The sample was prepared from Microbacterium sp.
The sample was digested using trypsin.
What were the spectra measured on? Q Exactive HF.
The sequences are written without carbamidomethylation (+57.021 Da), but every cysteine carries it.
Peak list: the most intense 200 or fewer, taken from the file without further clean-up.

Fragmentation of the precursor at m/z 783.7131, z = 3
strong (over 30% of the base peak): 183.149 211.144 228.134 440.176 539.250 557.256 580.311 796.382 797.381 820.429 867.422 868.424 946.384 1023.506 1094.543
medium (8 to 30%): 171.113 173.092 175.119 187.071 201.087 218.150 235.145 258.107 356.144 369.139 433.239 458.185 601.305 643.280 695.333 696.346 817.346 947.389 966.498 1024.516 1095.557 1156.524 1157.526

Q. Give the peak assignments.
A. 171.113 (internal AV) | 173.092 (a2) | 183.149 (internal PI-28) | 187.071 (internal EG) | 201.087 (b2) | 211.144 (internal PI) | 218.150 (y2) | 228.134 (internal GAV) | 258.107 (internal AEG) | 356.144 (internal EEP) | 369.139 (b4-18) | 433.239 (y4) | 440.176 (b5-18) | 458.185 (b5) | 539.250 (b6-18) | 557.256 (b6) | 580.311 (y5) | 695.333 (y6) | 796.382 (y7) | 797.381 (y7 13C) | 817.346 (b8) | 867.422 (y8) | 868.424 (y8 13C) | 946.384 (b9) | 947.389 (b9 13C) | 966.498 (y9) | 1023.506 (y10) | 1024.516 (y10 13C) | 1094.543 (y11) | 1156.524 (b11) | 1157.526 (b11 13C)

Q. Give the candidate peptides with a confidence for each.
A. EAEGAVMEEPIVAGVATDFSQAK
ID confidence: 99%

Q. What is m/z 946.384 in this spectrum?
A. The signal at m/z 946.384 corresponds to b9, namely the first 9 residues (EAEGAVMEE), charge 1+.

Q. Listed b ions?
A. b2, b5, b6, b8, b9 and b11.